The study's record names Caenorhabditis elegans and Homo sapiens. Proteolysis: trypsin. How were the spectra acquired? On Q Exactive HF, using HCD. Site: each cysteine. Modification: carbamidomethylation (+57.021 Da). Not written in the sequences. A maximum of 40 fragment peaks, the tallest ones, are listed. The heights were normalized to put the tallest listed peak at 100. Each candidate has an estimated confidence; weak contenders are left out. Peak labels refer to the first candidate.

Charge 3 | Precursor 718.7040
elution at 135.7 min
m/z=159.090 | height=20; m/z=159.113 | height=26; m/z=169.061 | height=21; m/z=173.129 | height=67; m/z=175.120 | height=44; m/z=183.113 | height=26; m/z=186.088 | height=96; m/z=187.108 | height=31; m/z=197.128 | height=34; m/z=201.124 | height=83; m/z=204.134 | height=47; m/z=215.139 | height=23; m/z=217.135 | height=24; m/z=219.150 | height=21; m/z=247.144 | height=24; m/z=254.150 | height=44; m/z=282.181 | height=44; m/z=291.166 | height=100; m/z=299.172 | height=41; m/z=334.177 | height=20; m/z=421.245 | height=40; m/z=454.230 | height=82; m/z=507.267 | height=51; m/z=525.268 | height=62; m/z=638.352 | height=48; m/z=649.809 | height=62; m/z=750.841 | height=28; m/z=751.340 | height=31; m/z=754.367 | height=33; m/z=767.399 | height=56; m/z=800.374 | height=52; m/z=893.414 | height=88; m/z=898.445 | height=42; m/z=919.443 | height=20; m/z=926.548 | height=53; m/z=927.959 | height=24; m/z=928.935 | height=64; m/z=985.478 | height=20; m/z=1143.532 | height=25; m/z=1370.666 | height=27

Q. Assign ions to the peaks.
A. 173.129 = a2, 183.113 = b2-H2O, 187.108 = y2-NH3, 201.124 = b2, 204.134 = y2, 219.150 = VF-CO internal, 247.144 = VF internal, 282.181 = b3-H2O, 291.166 = y3, 334.177 = SVF internal, 454.230 = y4, 525.268 = y5, 638.352 = y6, 754.367 = y15^2, 767.399 = y7, 898.445 = y8, 919.443 = y18-NH3^2, 927.959 = y18^2, 1143.532 = y11, 1370.666 = y14

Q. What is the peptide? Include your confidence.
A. LSVFVTHGGLGSTMELAYSGK
Chance of being right: 99%
Could also be: none in contention

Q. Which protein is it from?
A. glucuronosyltransferase (ugt-29, H2L0C9, Caenorhabditis elegans), residues 372 to 392.